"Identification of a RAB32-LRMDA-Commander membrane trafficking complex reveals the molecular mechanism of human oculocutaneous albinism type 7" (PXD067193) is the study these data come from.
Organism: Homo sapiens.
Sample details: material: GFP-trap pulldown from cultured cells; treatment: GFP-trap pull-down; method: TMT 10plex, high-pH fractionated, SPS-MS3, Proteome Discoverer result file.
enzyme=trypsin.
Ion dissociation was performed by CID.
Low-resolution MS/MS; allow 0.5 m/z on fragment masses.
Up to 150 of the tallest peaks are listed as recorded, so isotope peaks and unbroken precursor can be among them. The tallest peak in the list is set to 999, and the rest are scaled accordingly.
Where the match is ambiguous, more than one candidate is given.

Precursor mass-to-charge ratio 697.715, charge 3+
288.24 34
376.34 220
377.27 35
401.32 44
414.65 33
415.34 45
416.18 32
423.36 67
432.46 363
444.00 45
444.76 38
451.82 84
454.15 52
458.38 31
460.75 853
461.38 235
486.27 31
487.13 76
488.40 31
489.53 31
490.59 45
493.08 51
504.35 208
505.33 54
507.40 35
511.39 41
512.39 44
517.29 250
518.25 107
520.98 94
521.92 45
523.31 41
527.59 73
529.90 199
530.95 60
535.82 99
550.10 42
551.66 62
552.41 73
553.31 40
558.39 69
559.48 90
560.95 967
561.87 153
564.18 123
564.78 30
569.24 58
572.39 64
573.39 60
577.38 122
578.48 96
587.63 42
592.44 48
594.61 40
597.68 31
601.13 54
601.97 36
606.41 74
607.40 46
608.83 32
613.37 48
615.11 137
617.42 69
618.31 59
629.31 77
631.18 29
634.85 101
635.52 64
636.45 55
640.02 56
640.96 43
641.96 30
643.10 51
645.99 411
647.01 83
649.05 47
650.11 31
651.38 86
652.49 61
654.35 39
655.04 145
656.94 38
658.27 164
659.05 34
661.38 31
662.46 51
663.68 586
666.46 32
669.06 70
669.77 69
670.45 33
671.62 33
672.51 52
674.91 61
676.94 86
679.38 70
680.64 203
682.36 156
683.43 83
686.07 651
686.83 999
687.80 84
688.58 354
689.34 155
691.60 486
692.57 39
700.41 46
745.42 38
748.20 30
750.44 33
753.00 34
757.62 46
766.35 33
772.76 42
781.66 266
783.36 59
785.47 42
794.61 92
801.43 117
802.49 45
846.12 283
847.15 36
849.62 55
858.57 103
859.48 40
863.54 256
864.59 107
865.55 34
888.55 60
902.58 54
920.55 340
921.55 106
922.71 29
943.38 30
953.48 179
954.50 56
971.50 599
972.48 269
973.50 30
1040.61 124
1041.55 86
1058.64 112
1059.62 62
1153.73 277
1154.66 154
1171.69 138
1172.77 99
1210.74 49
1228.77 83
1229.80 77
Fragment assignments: 288.24 is b2; 376.34 is y1; 377.27 is y1 iso1; 432.46 is y5^2; 460.75 is y6^2; 504.35 is y2; 505.33 is y2 iso1; 517.29 is y7^2; 520.98 is b10-H2O^2; 529.90 is b10^2; 560.95 is y8^2; 577.38 is b11-H2O^2; 615.11 is b12^2; 645.99 is y10^2; 651.38 is y3; 663.68 is b13^2; 682.36 is b6-H2O; 683.43 is b6-H2O iso1; 691.60 is prec-H2O^3; 700.41 is b6; 781.66 is y13^2; 794.61 is b15^2; 801.43 is b7; 802.49 is b7 iso1; 846.12 is y14^2; 858.57 is b16^2 or b8; 863.54 is y5; 864.59 is y5 iso1; 920.55 is y6; 921.55 is y6 iso1; 971.50 is b9; 972.48 is b9 iso1; 1040.61 is b10-H2O; 1041.55 is b10-H2O iso1; 1058.64 is b10; 1059.62 is b10 iso1; 1171.69 is b11; 1172.77 is b11 iso1; 1228.77 is b12; 1229.80 is b12 iso1
Proposed sequence: TWIEGLTGLSIGPDFQK[+229.1629]
Reliability: very strong, 99%
Modified residues: a TMT 6/10/11-plex tag on K17
Calculated mass: 2090.1251 Da
Intensity explained: 50%
Source protein: Calponin-2 (CNN2, Q99439)
Position in protein: 36-52
Organism: Homo sapiens
Measured neutral mass: 2090.123 Da